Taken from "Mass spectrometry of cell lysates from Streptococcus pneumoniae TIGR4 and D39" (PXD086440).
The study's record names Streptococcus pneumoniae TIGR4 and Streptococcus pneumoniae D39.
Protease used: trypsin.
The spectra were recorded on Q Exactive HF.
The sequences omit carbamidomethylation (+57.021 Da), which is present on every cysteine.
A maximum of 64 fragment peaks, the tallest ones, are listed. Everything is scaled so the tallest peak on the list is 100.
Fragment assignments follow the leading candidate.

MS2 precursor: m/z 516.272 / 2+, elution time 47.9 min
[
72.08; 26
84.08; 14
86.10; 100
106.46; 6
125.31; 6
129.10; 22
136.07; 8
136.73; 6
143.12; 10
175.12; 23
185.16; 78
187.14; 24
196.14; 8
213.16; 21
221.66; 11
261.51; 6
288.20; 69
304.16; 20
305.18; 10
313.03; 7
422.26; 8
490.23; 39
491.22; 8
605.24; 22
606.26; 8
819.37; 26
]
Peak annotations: 175.12 is y1+ +R; 304.16 is y2+ +E; 490.23 is y4+ +GE; 605.24 is y5+ +D; 819.37 is y7+ +TL; 213.16 is b2+ +LV; 185.16 is a2+; 72.08 is immonium V; 86.10 is immonium L/I
Assignment: LVTLDGEER [99%]
Chemical formula: C43H74N12O17 | Theoretical neutral mass: 1030.5295 Da | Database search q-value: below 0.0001 | Species: Streptococcus pneumoniae